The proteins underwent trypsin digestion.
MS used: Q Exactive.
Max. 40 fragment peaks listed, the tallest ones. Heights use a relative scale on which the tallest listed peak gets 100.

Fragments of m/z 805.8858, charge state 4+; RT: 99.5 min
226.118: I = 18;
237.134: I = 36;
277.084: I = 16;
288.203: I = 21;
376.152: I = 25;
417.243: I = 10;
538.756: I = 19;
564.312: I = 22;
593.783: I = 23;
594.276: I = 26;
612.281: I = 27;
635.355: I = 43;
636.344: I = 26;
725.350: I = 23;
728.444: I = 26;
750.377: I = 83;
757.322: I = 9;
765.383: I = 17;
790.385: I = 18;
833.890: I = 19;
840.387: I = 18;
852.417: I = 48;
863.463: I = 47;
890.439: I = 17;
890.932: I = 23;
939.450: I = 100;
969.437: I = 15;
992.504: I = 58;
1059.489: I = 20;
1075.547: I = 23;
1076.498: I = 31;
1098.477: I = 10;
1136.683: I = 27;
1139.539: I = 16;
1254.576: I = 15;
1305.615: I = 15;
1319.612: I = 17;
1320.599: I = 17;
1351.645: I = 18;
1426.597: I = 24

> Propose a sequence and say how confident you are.
HVM[+15.9949]EVIDEETNKLSFLDQHSSEFNVTR (99%)

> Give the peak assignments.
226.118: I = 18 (?);
237.134: I = 36 (b2);
277.084: I = 16 (M[+15.9949]E internal);
288.203: I = 21 (?);
376.152: I = 25 (VM[+15.9949]E internal);
417.243: I = 10 (?);
538.756: I = 19 (y9(2+));
564.312: I = 22 (?);
593.783: I = 23 (y10-H2O(2+));
594.276: I = 26 (b5-H2O);
612.281: I = 27 (b5);
635.355: I = 43 (?);
636.344: I = 26 (y5);
725.350: I = 23 (?);
728.444: I = 26 (?);
750.377: I = 83 (?);
757.322: I = 9 (?);
765.383: I = 17 (y6);
790.385: I = 18 (y13(2+));
833.890: I = 19 (y14(2+));
840.387: I = 18 (b7);
852.417: I = 48 (y7);
863.463: I = 47 (?);
890.439: I = 17 (y15(2+));
890.932: I = 23 (?);
939.450: I = 100 (y8);
969.437: I = 15 (b8);
992.504: I = 58 (?);
1059.489: I = 20 (y9-NH3);
1075.547: I = 23 (?);
1076.498: I = 31 (y9);
1098.477: I = 10 (b9);
1136.683: I = 27 (?);
1139.539: I = 16 (?);
1254.576: I = 15 (?);
1305.615: I = 15 (?);
1319.612: I = 17 (y11);
1320.599: I = 17 (?);
1351.645: I = 18 (?);
1426.597: I = 24 (?)

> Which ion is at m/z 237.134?
You are looking at b2 at m/z 237.134, which corresponds to the first 2 residues (HV), charge 1+.

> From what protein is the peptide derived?
Lon protease homolog, mitochondrial (MEDL_3219, A0A8S3PXH2), residues 526 to 552 (other genes whose proteins hold it: 1).